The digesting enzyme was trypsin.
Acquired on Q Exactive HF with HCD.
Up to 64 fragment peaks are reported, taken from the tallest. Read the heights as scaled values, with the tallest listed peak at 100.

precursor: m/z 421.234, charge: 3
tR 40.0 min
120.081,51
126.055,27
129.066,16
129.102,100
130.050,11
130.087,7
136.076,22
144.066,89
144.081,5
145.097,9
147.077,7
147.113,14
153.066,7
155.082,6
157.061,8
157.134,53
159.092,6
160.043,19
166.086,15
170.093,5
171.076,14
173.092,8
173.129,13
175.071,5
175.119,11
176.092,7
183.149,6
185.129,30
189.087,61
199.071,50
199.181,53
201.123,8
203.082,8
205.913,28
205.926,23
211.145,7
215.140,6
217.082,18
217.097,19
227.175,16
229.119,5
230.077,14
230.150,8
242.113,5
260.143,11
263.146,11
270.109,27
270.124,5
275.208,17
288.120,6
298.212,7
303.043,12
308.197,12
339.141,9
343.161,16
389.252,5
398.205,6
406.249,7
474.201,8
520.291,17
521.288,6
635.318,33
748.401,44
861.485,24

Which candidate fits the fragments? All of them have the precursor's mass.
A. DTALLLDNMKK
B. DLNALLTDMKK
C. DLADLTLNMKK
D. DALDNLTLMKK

Selected: A, DTALLLDNMKK.

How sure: 0.99
Peak identities:
* 129.102 = y1-H2O
* 130.087 = y1-NH3
* 147.113 = y1
* 189.087 = a2
* 199.071 = b2-H2O
* 217.082 = b2
* 270.109 = b3-H2O
* 275.208 = y2
* 288.120 = b3
* 298.212 = internal ALL
* 343.161 = internal LDN
* 406.249 = y3
* 474.201 = internal LDNM
* 520.291 = y4
* 635.318 = y5
* 748.401 = y6
* 861.485 = y7